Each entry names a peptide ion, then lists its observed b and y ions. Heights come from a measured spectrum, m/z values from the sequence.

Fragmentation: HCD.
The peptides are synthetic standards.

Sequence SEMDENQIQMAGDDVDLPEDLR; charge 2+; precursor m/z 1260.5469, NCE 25
(175.119;4) y1
(288.203;16) y2
(403.230;5) y3
(629.325;100) y5
(706.235;3) b6
(742.409;28) y6
(834.293;17) b7
(857.436;26) y7
(947.378;19) b8
(956.505;4) y8
(1071.532;12) y9
(1075.436;17) b9
(1152.510;4) y20(2+)
(1186.559;6) y10
(1206.477;7) b10
(1243.580;51) y11
(1277.514;16) b11
(1314.617;42) y12
(1445.658;27) y13
(1573.716;28) y14
(1686.800;6) y15

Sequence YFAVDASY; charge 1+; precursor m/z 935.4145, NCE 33
(182.081;5) y1
(269.113;13) y2
(311.139;100) b2
(340.150;2) y3
(382.176;83) b3
(455.177;1) y4
(481.245;3) b4
(596.271;5) b5
(667.309;1) b6

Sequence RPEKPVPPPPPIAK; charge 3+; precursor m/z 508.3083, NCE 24
(147.113;3) y1
(218.150;2) y2
(304.679;4) b5(2+)
(311.700;2) y6(2+)
(354.214;20) b6(2+)
(360.226;7) y7(2+)
(402.740;21) b7(2+)
(408.753;100) y8(2+)
(451.266;7) b8(2+)
(511.299;3) b4
(525.340;2) y5
(608.352;2) b5
(622.392;12) y6
(653.388;2) b12(2+)
(688.906;2) b13(2+)
(707.420;46) b6
(719.445;20) y7
(816.498;16) y8